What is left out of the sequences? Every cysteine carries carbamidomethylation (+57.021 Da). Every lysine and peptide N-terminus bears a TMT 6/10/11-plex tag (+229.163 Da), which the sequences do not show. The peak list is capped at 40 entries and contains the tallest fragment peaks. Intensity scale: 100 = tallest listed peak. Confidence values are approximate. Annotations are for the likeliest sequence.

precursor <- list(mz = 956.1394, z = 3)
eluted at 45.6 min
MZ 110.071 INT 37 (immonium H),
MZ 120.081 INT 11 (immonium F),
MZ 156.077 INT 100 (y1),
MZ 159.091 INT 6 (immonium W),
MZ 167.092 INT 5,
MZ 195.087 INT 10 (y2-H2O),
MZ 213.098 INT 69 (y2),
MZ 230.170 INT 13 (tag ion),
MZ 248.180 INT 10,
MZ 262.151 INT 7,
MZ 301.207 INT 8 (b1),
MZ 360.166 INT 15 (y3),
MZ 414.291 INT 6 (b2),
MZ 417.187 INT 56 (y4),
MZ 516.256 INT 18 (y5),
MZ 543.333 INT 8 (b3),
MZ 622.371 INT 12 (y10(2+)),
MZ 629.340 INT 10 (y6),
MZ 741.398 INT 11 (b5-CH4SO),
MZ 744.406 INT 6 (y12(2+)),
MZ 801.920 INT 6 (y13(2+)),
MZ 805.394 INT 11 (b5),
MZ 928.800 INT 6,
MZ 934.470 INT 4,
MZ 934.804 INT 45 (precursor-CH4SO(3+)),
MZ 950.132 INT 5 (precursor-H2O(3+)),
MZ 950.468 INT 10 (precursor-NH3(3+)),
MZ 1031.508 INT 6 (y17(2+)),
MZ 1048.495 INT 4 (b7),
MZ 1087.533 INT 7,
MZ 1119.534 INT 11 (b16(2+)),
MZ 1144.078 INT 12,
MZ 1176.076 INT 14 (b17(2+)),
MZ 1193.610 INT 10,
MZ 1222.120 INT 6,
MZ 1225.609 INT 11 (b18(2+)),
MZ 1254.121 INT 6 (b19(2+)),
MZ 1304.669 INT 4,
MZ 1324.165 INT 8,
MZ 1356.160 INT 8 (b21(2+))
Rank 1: ALEM[+15.9949]DGWTDDEDKGTVLVGFGH
Certainty: confident, 99%
Modified residues: oxidation on M4
Elemental formula: C120[13C]8H194N28[15N]2O42S
Calculated monoisotopic mass: 2865.3897 Da
Error: +2.3 ppm
Share of listed intensity explained: 87%
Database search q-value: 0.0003
Measured neutral mass: 2865.396 Da

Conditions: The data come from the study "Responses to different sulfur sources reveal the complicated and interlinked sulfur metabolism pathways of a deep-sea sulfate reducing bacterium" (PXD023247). The biological material was derived from Oceanidesulfovibrio marinus. Sample conditions: run type: fraction series; strain: CS1; material: cells. The peptides come from proteins digested with trypsin. Tandem mass spectra were obtained on Q Exactive Plus by means of HCD fragmentation.